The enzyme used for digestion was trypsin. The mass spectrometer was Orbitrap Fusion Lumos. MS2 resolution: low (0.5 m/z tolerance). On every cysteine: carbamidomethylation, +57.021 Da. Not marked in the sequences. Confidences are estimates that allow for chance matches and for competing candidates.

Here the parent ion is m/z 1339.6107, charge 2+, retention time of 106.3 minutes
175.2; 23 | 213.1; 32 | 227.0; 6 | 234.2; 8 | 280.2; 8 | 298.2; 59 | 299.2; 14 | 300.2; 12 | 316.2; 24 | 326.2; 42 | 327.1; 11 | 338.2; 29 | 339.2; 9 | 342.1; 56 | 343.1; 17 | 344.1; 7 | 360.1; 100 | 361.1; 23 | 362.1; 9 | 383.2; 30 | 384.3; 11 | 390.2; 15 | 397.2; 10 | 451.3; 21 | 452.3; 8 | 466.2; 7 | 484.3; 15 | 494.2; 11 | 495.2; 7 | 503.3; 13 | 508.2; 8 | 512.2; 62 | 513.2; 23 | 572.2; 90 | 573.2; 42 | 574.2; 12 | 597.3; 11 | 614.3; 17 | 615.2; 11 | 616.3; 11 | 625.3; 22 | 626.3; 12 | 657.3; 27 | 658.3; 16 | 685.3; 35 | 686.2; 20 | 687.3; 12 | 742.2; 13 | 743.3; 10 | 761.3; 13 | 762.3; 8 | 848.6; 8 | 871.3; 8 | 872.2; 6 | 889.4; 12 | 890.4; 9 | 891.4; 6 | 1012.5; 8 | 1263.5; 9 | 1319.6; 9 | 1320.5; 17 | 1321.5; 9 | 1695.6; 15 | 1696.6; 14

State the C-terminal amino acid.
R, arginine.

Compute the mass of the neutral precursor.
Mass (neutral) 2677.207 Da, computed as (m/z − 1.00728) × 2.

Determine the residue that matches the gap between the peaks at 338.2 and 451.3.
Taking the difference yields 113.1, in agreement with leucine or isoleucine (L/I), residue mass 113.1.

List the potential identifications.
* (-17.03)-QTM(+15.99)PDIGELPDYGPFEQFYLYR - 99%

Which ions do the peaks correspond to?
175.2 -> y1, 338.2 -> y2, 451.3 -> y3, 614.3 -> y4, 761.3 -> y5, 889.4 -> y6, 1319.6 -> y10, 213.1 -> b2, 360.1 -> b3, 572.2 -> b5, 685.3 -> b6, 871.3 -> b8, 597.3 -> y4-NH3, 342.1 -> b3-H2O, 657.3 -> a6, 742.2 -> b7 or y11^2+, 361.1 -> b3 iso1, 452.3 -> y3 iso1, 573.2 -> b5 iso1, 686.2 -> b6 iso1, 890.4 -> y6 iso1

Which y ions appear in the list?
y1, y2, y3, y4, y5, y6 and y10.

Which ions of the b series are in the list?
b2, b3, b5, b6 and b8.

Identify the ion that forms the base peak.
Ion: b3. m/z: 360.1. Corresponds to the first 3 residues (QTM), charge 1+.